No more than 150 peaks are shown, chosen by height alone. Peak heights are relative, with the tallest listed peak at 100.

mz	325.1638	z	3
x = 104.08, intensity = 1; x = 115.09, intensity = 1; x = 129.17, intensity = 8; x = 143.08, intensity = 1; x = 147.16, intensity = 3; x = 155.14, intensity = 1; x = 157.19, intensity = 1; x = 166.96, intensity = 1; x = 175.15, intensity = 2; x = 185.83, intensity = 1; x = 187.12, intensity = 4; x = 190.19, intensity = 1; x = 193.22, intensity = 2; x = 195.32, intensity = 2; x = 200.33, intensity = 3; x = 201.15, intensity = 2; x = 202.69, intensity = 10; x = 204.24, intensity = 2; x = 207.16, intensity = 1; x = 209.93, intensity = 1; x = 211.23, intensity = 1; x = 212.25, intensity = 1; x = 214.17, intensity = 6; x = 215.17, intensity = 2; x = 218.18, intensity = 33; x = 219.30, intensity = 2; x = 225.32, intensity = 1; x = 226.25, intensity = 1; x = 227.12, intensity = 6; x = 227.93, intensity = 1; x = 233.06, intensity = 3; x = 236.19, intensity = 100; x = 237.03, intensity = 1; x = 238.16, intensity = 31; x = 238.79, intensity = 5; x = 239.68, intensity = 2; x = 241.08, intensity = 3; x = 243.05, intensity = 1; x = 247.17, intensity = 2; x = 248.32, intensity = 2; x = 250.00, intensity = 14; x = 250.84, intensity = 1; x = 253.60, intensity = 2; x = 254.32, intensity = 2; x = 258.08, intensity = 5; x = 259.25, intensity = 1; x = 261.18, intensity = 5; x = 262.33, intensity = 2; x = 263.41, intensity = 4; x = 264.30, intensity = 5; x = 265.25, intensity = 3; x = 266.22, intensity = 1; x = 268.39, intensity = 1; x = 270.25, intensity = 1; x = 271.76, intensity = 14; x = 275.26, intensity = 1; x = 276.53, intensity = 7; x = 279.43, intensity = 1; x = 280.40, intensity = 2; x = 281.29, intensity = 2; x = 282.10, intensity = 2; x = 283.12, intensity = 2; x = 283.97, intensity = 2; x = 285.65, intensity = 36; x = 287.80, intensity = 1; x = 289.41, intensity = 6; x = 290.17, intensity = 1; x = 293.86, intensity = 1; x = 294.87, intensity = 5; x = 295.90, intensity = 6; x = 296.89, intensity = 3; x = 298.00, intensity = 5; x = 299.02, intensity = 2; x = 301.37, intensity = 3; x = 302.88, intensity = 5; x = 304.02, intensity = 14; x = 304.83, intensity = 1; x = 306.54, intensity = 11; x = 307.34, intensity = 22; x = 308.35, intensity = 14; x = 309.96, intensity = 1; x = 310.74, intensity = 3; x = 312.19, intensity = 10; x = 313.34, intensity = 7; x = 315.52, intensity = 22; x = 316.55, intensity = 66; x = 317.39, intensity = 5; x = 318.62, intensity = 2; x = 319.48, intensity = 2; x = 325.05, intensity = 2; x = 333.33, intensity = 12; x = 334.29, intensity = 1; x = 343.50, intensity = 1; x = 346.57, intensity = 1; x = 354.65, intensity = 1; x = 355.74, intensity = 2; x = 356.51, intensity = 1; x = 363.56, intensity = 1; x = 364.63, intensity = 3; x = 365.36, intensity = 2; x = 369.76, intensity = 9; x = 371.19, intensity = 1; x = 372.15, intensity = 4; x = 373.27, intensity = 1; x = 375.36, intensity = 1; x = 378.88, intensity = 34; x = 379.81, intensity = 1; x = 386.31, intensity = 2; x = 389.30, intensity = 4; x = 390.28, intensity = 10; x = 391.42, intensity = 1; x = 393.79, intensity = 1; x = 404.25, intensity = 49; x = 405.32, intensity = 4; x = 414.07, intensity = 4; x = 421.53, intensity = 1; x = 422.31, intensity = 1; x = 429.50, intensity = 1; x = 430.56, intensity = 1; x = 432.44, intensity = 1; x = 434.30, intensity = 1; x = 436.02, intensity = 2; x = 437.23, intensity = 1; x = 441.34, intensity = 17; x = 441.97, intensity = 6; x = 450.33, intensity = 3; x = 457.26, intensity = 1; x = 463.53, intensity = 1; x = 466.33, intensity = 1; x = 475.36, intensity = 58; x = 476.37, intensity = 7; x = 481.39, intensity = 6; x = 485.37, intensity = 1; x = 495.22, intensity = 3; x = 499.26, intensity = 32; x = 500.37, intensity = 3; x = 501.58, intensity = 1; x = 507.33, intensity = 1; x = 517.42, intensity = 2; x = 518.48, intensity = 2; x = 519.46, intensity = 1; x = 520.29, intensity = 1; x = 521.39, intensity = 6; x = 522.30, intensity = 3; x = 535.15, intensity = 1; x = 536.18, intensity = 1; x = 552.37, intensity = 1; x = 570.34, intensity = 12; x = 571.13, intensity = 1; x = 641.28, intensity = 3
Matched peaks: 129.17 y(1)-H2O+ | 147.16 y(1)+ | 202.69 y(4)++ | 218.18 y(2)+ | 238.16 y(5)++ | 250.00 b(4)++ | 285.65 b(5)++ | 312.19 b(6)-H2O++ | 333.33 y(3)+ | 369.76 b(7)-H2O++ | 378.88 b(7)++ | 404.25 y(4)+ | 405.32 y(4)+ iso1 | 475.36 y(5)+ | 476.37 y(5)+ iso1 | 499.26 b(4)+ | 500.37 b(4)+ iso1 | 570.34 b(5)+ | 641.28 b(6)+
Candidate peptides: {"M(+15.99)HTIAADAK": "99%"}
Mods: oxidation on M1
Precursor error: -0.3 ppm
Neutral mass: 972.470 Da

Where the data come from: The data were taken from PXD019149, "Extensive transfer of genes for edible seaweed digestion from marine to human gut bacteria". Taxon: Bacteroides thetaiotaomicron. Sample details: strain: 3731. For digestion, trypsin was used. Mass spectrometer LTQ Orbitrap Classic, fragmentation CID. Fragment m/z values are accurate only to about 0.5.